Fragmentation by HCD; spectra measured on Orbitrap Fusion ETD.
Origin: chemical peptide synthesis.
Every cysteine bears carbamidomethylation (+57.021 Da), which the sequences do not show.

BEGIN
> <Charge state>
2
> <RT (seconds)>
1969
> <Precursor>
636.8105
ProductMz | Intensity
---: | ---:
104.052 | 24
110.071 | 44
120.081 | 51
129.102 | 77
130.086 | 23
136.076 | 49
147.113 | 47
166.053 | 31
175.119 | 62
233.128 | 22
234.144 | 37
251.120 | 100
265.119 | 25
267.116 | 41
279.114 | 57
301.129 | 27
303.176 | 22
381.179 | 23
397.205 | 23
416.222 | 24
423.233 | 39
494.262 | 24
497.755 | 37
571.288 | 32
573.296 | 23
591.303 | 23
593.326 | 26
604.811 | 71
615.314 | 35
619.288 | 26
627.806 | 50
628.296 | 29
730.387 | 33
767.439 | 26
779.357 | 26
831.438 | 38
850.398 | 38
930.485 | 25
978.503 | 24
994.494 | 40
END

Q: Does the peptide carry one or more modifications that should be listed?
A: Yes, the following: oxidation on M8.

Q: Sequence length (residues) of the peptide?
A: Length: 10 residues.

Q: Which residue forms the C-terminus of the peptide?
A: Lysine [K].

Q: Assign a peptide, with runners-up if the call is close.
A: {"MFYTHVLM(ox)SK": 0.99}

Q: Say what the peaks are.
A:
y1: 147.113
y2: 234.144
y3: 381.179
y4: 494.262
y5: 593.326
y6: 730.387
y7: 831.438
y7++: 416.222
y8: 994.494
y8++: 497.755
y9++: 571.288
b2: 279.114
b6: 779.357
y1-H2O: 129.102
y1-NH3: 130.086
y7-CH4SO: 767.439
a2: 251.120
precursor-CH4SO++: 604.811
precursor-H2O++: 627.806
precursor-NH3++: 628.296
YT internal: 265.119
immonium M: 104.052
immonium H: 110.071
immonium F: 120.081
immonium Y: 136.076

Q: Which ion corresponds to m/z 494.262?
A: m/z 494.262 is due to y4, that is, the last 4 residues (LMSK), charge 1+.

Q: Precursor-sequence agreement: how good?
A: Against the calculated m/z of 636.8094, the error is +1.7 ppm.

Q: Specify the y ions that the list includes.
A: y1, y2, y3, y4, y5, y6, y7, y8 and y9.

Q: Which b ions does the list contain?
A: b2 and b6.